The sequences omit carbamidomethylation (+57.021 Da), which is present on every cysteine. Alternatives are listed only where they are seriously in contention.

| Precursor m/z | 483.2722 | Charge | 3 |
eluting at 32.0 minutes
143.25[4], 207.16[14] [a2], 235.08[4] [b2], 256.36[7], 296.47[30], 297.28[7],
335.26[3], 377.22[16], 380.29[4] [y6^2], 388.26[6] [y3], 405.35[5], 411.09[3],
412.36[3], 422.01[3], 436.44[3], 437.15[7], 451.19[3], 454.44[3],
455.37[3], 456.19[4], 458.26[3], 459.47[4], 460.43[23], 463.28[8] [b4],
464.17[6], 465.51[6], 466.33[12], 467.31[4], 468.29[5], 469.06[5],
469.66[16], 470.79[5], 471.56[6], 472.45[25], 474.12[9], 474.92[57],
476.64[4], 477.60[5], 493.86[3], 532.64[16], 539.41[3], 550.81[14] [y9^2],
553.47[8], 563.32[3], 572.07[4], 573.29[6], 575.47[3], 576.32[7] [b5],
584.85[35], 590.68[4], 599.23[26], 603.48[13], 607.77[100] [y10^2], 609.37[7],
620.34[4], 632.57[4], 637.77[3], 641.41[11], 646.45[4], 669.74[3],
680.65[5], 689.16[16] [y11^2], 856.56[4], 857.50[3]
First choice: AYNNLIKDKVNR
Estimated probability: 0.99
Modified residues: none
Formula: C63H106N20O19
Theoretical neutral mass: 1446.7943 Da
Precursor error: +0.3 ppm
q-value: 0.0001
From protein: Carnitine O-acetyltransferase (Crat, P47934)
Protein positions: 262-273
Neutral mass: 1446.795 Da

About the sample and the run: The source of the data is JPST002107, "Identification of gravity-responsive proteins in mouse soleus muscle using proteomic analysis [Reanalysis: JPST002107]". This sample is of Mus musculus origin. Digestion protease: trypsin. Run on LTQ Orbitrap Elite, fragmented with CID. Fragment m/z values are accurate only to about 0.5.